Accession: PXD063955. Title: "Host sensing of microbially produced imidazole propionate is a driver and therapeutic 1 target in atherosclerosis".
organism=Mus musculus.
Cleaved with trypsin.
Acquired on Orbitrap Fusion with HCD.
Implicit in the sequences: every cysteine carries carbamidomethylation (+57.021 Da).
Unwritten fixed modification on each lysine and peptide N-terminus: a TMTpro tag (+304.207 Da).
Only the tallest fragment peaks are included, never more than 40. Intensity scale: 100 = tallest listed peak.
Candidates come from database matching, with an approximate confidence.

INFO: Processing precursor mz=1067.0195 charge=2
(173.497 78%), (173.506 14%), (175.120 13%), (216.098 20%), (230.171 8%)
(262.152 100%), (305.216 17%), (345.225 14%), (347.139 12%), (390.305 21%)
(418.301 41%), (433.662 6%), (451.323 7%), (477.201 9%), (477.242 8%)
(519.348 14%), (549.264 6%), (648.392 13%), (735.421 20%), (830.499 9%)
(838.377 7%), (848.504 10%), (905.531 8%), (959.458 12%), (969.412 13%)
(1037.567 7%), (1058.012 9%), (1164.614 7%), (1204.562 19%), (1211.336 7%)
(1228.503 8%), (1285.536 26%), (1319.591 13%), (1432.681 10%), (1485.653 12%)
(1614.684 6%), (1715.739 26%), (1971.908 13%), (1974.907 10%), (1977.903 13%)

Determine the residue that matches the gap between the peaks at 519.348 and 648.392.
The separation is 129.044, consistent with glutamate (E) at residue mass 129.043.

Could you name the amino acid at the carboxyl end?
Arginine, i.e. R.

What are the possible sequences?
ITESIGCVMTGMTADSR [0.99]

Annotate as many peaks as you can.
m/z 175.12: y1
m/z 262.15: y2
m/z 305.22: intact tag
m/z 390.31: a1
m/z 418.30: b1
m/z 519.35: b2
m/z 549.26: y5
m/z 648.39: b3
m/z 735.42: b4
m/z 830.50: b5-H2O
m/z 838.38: y8
m/z 848.50: b5
m/z 905.53: b6
m/z 969.41: y9
m/z 1058.01: precursor-H2O 2+
m/z 1164.61: b8
m/z 1228.50: y11
m/z 1285.54: y12
m/z 1485.65: y14
m/z 1614.68: y15
m/z 1715.74: y16

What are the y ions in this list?
y1, y2, y5, y8, y9, y11, y12, y14, y15 and y16.

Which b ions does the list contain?
b1, b2, b3, b4, b5, b6 and b8.